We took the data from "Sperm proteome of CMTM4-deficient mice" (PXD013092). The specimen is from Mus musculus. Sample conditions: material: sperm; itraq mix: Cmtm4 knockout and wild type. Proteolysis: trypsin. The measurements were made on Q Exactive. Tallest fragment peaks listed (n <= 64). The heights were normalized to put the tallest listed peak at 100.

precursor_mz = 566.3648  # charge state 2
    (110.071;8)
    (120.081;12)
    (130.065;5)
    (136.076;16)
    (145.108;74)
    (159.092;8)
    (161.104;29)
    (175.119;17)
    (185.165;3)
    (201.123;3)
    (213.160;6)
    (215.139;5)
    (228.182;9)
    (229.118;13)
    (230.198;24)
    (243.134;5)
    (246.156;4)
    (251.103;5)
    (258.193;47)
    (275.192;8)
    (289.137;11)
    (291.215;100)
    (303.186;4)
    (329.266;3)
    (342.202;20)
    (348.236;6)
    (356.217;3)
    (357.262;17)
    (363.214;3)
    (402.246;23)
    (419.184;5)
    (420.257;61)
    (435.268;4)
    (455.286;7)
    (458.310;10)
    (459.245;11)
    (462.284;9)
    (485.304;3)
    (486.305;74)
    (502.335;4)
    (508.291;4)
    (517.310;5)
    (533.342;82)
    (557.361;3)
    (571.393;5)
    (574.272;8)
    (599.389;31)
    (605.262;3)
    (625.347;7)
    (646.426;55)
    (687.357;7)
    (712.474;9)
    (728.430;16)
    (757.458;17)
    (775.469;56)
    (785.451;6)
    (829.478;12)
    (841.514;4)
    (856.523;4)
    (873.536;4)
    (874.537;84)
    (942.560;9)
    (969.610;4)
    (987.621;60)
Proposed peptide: [iTRAQ4plex]-IVEILEK[iTRAQ4plex], probability 98%
Modified residues: an iTRAQ 4-plex tag on the N-terminus and an iTRAQ 4-plex tag on K7
Molecular formula: C47[13C]6H94N10[15N]2O14
Theoretical neutral mass: 1130.7154 Da
Backbone bonds with an ion: 6 of 6
Neutral mass: 1130.715 Da
Fragment annotation:
ion	m/z
y1	291.22
y2	420.26
y3	533.34
y4	646.43
y5	775.47
y6	874.54
b1	258.19
b2	357.26
b3	486.31
b4	599.39
b5	712.47
b6	841.51
y2-H2O	402.25
y5-H2O	757.46
y6-H2O	856.52
a1	230.20
a2	329.27
a3	458.31
a4	571.39
precursor-H2O^2	557.36
internal VE-CO	201.12
internal EI-CO	215.14
internal VE	229.12
internal EI	243.13
internal VEI	342.20
internal EIL	356.22
internal VEIL	455.29
intact tag	145.11